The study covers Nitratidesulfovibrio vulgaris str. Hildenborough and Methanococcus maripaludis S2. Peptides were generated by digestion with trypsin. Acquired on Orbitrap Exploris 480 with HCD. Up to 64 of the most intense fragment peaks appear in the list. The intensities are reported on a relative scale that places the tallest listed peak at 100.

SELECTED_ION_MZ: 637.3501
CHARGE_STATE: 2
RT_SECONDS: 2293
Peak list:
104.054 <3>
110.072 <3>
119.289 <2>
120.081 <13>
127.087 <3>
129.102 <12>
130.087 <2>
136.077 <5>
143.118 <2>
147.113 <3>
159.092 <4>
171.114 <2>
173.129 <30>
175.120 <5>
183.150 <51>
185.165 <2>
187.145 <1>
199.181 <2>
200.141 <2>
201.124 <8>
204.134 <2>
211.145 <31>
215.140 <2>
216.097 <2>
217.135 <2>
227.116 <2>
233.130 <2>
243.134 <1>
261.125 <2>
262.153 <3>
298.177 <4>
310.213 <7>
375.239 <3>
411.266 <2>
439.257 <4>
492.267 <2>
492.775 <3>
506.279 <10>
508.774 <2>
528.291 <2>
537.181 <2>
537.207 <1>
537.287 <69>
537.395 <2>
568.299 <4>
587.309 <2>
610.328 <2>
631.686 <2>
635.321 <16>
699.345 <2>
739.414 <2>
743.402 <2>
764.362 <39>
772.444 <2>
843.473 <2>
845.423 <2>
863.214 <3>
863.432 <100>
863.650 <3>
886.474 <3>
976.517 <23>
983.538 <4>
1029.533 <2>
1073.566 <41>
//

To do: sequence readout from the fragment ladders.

Neutral mass 1272.686 Da (precursor m/z 637.3501, 2+).

Beginning at water plus a proton (19.018), read the y ions from the C-terminus:
y1 175.120: +156.102 = R
y2 262.153: +87.033 = S
y3 375.239: +113.086 = L/I
y4 506.279: +131.040 = M
y5 635.321: +129.042 = E
y6 764.362: +129.041 = E
y7 863.432: +99.070 = V
y8 976.517: +113.085 = L/I
y9 1073.566: +97.049 = P
Last y ion to whole peptide (MH+): 200.13 = a mass that would fit L/I + S, or T + V

The b ladder begins at 1.007 (a proton) and is read from the N-terminus:
b2 201.124: +200.117 = a mass that would fit L/I + S, or T + V
b3 298.177: +97.053 = P
b4 411.266: +113.089 = L/I

What the steps support is <gap 200.117>PLVEEMLSR; they leave the rest open. Any L could be I.

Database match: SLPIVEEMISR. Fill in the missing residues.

SL weighs 200.116, for the gap of 200.117.
Whole peptide: calculated 1272.675 Da, measured 1272.686.

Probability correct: 99%
Fragment annotation:
| m/z | ion |
|---|---|
| 175.12 | y1 |
| 262.15 | y2 |
| 375.24 | y3 |
| 506.28 | y4 |
| 635.32 | y5 |
| 764.36 | y6 |
| 863.43 | y7 |
| 976.52 | y8 |
| 1073.57 | y9 |
| 537.29 | y9(2+) |
| 201.12 | b2 |
| 298.18 | b3 |
| 411.27 | b4 |
| 845.42 | y7-H2O |
| 528.29 | y9-H2O(2+) |
| 173.13 | a2 |
| 183.15 | internal-LP-CO |
| 211.15 | internal-LP |
| 310.21 | internal-PIV |
| 439.26 | internal-PIVE |
| 568.30 | internal-PIVEE |
| 699.35 | internal-PIVEEM |
| 104.05 | imm. M |